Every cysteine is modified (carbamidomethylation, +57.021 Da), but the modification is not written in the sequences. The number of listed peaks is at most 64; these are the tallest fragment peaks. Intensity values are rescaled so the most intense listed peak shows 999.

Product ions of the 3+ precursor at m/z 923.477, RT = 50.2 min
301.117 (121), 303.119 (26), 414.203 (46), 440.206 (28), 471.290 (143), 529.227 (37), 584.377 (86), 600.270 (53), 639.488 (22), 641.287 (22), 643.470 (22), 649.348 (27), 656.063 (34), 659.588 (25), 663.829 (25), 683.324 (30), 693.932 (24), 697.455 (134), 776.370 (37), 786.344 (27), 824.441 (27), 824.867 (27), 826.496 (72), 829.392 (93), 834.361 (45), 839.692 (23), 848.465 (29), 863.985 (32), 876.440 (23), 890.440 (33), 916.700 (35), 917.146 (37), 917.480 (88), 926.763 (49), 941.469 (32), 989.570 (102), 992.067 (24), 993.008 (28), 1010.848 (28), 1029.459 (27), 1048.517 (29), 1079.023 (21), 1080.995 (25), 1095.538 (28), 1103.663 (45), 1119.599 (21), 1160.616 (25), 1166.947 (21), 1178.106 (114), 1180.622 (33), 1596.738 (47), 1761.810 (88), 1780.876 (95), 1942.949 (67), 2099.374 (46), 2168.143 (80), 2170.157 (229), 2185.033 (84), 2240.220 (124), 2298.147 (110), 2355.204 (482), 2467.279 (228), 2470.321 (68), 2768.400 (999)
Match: NDAIDAGELGSNHTVTALYEIIPAGVK, high
PTMs: none
Chemical formula: C121H194N32O42
Explained intensity: 41%
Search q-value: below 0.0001
Fragment annotation: 471.29 y5 | 584.38 y6 | 697.46 y7 | 826.50 y8 | 989.57 y9 | 992.07 y19++ | 2240.22 y22 | 2355.20 y23 | 1178.11 y23++ | 301.12 b3 | 414.20 b4 | 529.23 b5 | 600.27 b6 | 890.44 b18++ | 1942.95 b19 | 2185.03 b21 | 2298.15 b22 | 824.87 b17-H2O++ | 1761.81 b18-H2O | 917.48 p-H2O+++

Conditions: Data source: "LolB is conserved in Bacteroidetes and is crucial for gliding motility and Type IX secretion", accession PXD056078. Sample source (organism): Flavobacterium johnsoniae. Proteins were cut into peptides with trypsin. What were the spectra measured on? timsTOF Pro.